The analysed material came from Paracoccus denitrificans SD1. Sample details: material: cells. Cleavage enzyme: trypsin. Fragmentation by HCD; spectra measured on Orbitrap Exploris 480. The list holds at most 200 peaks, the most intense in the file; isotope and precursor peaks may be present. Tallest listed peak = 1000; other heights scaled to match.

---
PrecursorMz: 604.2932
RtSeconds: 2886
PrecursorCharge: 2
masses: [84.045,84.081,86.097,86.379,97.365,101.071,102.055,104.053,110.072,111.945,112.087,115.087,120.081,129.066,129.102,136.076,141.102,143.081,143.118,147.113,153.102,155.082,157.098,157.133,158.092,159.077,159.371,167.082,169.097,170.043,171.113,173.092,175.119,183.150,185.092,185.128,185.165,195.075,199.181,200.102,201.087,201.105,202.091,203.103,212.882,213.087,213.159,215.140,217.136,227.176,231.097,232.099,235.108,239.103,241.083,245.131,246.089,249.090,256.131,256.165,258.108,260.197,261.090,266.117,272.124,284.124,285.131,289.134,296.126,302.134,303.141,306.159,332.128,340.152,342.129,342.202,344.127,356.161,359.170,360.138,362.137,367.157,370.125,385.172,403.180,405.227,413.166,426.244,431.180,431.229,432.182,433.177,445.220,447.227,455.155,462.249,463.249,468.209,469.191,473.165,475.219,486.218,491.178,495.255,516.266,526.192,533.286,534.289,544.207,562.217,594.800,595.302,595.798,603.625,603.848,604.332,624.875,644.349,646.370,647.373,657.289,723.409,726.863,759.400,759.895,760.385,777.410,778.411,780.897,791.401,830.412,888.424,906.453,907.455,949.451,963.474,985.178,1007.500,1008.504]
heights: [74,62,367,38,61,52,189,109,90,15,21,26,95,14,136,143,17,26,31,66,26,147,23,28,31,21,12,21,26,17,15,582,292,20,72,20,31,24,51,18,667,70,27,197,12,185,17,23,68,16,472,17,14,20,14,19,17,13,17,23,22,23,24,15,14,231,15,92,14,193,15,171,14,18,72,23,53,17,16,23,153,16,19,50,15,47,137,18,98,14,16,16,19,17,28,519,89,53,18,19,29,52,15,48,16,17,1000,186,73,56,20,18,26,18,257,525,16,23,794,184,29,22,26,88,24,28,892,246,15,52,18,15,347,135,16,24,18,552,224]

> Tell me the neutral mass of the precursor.
Take the m/z, subtract 1.00728, multiply what remains by 2, and you get 1206.572 Da.

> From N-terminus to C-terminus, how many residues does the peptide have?
11 residues long.

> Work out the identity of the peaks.
y5 533.286
y7 777.410
y6 646.370
b2 201.087
a2 173.092
y9 1007.500
y4 462.249
int(ET) 231.097
imm L/I 86.097
y8 906.453
y1 175.119
y7+i 778.411
b3-H2O 284.124
y9+i 1008.504
int(ET-CO) 203.103
b3 302.134
imm E 102.055
y5+i 534.289
int(ET-H2O) 213.087
y6+i 647.373
y2 306.159
int(TEM) 362.137
b4-H2O 413.166
int(GV-CO) 129.102
y8+i 907.455
imm M 104.053
b4 431.180
y2-NH3 289.134
y4+i 463.249
imm E-H2O 84.045
b5-H2O 544.207
int(ETE-H2O) 342.129
int(MI-CO) 217.136
b5 562.217
int(TEM-H2O) 344.127
int(AG-CO) 101.071
y3 405.227
y1-NH3 158.092
int(TEMI) 475.219
b6-H2O 657.289
y7-NH3 760.385
int(IA-CO) 157.133
b2+i 202.091
int(EM) 261.090
int(GV) 157.098
int(ETE) 360.138
imm R-NH3 112.087
int(IA) 185.128
y4-NH3 445.220
int(MI) 245.131
int(ET)+i 232.099
b4+i 432.182
int(ETEM) 491.178
a4 403.180
int(AG) 129.066

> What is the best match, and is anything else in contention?
* AETEMIAGVMR (secure)